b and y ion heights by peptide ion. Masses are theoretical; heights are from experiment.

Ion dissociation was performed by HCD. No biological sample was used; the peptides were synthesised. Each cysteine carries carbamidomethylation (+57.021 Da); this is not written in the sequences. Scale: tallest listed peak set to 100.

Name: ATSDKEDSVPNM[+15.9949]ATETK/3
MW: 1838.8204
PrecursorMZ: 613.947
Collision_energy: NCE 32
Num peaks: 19
147.113 6 y1
173.092 9 b2
248.160 20 y2
375.151 2 b4
377.203 2 y3
405.687 1 y7²⁺
417.677 2 b8²⁺
454.213 100 y8²⁺
478.251 8 y4
503.246 4 b5
549.288 10 y5
646.277 2 b12²⁺
696.323 11 y6
733.346 5 y13²⁺
747.316 8 b7
810.366 18 y7
834.348 39 b8
907.419 56 y8
933.416 19 b9

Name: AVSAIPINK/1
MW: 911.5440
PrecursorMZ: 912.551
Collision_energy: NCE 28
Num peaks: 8
258.145 2 b3
261.156 11 y2
329.182 16 b4
442.266 10 b5
471.293 100 y4
539.319 4 b6
584.377 6 y5
742.446 3 y7

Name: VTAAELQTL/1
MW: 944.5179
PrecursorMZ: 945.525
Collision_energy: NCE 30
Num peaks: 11
132.102 15 y1
201.123 17 b2
233.150 8 y2
272.160 21 b3
343.198 100 b4
361.208 17 y3
472.240 79 b5
474.292 5 y4
585.324 48 b6
713.383 12 b7
814.430 6 b8

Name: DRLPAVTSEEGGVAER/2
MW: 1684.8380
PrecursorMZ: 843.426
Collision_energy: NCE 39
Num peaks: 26
175.119 100 y1
272.135 79 b2
304.162 6 y2
375.199 9 y3
385.219 13 b3
531.289 3 y5
553.309 7 b5
567.275 3 y11²⁺
588.310 49 y6
652.378 13 b6
717.353 26 y7
753.425 3 b7
785.913 44 y15²⁺
840.457 3 b8
846.395 10 y8
933.427 25 y9
969.500 10 b9
1034.475 56 y10
1098.543 12 b10
1133.543 26 y11
1155.564 3 b11
1204.580 24 y12
1212.585 26 b12
1301.633 69 y13
1311.654 3 b13
1414.717 16 y14

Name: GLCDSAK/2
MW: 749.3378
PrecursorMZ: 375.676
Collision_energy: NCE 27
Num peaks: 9
147.113 8 y1
171.113 12 b2
218.150 4 y2
290.623 8 y5²⁺
305.182 13 y3
331.143 2 b3
347.165 5 y6²⁺
420.209 14 y4
580.240 100 y5

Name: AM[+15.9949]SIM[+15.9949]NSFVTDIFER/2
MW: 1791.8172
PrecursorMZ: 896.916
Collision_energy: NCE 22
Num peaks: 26
175.119 20 y1
219.080 40 b2
304.162 20 y2
306.112 30 b3
419.196 30 b4
451.230 80 y3
564.314 30 y4
566.231 20 b5
679.341 30 y5
687.822 10 y11²⁺
744.364 10 y12²⁺
767.306 20 b7
780.389 100 y6
787.880 50 y13²⁺
861.397 10 y14²⁺
879.457 70 y7
914.375 20 b8
1013.443 30 b9
1026.526 60 y8
1113.557 40 y9
1227.600 50 y10
1229.518 10 b11
1342.602 30 b12
1374.636 80 y11
1487.720 10 y12
1574.752 40 y13

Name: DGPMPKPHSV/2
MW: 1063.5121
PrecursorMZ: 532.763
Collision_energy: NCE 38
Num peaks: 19
118.086 5 y1
173.056 5 b2
205.118 16 y2
270.108 87 b3
332.692 8 y6²⁺
342.177 17 y3
398.213 3 y7²⁺
401.149 3 b4
430.708 3 b8²⁺
439.230 100 y4
446.739 5 y8²⁺
474.224 4 b9²⁺
475.250 5 y9²⁺
567.325 10 y5
664.378 72 y6
723.349 2 b7
795.418 12 y7
860.408 3 b8
892.471 2 y8

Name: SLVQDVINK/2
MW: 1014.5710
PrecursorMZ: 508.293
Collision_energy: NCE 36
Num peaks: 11
147.113 40 y1
201.123 100 b2
261.156 63 y2
300.192 6 b3
374.240 38 y3
428.250 3 b4
473.308 23 y4
588.335 43 y5
716.394 44 y6
755.430 4 b7
815.462 45 y7

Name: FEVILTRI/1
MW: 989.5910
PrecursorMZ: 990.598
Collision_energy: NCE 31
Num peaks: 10
277.118 55 b2
288.203 8 y2
376.187 100 b3
389.251 10 y3
489.271 43 b4
602.355 11 b5
615.419 7 y5
703.403 9 b6
714.487 64 y6
859.504 39 b7

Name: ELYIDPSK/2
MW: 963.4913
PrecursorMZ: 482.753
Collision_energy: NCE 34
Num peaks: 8
147.113 8 y1
234.145 13 y2
243.134 7 b2
331.198 100 y3
361.690 2 y6²⁺
446.225 33 y4
559.309 19 y5
722.372 21 y6

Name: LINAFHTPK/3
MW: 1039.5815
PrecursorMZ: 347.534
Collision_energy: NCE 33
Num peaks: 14
147.113 65 y1
227.175 10 b2
241.640 13 y4²⁺
244.166 100 y2
315.174 13 y5²⁺
341.218 4 b3
345.213 72 y3
350.692 23 y6²⁺
407.714 9 y7²⁺
464.256 60 y8²⁺
482.272 28 y4
629.341 39 y5
700.378 36 y6
814.421 32 y7

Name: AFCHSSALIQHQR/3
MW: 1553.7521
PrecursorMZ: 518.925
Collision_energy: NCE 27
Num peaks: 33
175.119 8 y1
219.113 16 b2
220.622 11 y3²⁺
284.651 8 y4²⁺
303.178 18 y2
341.193 19 y5²⁺
379.143 13 b3
381.155 4 b7²⁺
397.735 8 y6²⁺
433.254 3 y7²⁺
437.697 10 b8²⁺
440.236 62 y3
476.770 7 y8²⁺
494.239 5 b9²⁺
516.202 7 b4
520.286 38 y9²⁺
558.269 1 b10²⁺
568.295 100 y4
588.815 70 y10²⁺
603.234 4 b5
626.798 6 b11²⁺
668.831 100 y11²⁺
681.379 36 y5
690.266 5 b6
690.828 5 b12²⁺
742.365 10 y12²⁺
761.304 34 b7
794.463 6 y6
874.388 69 b8
952.532 7 y8
987.472 13 b9
1039.564 8 y9
1115.530 6 b10

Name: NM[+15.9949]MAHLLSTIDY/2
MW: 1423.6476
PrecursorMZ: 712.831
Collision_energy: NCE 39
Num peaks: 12
182.081 100 y1
262.086 39 b2
297.108 55 y2
357.657 14 b6²⁺
393.126 22 b3
414.199 2 b7²⁺
464.163 22 b4
601.222 63 b5
714.306 53 b6
827.390 26 b7
914.422 6 b8
1015.470 3 b9

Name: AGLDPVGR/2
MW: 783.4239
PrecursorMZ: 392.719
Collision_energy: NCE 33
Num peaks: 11
129.066 5 b2
175.119 8 y1
214.634 13 y4²⁺
232.140 5 y2
242.150 4 b3
331.209 5 y3
357.177 3 b4
428.262 100 y4
543.289 21 y5
656.373 3 y6
713.394 6 y7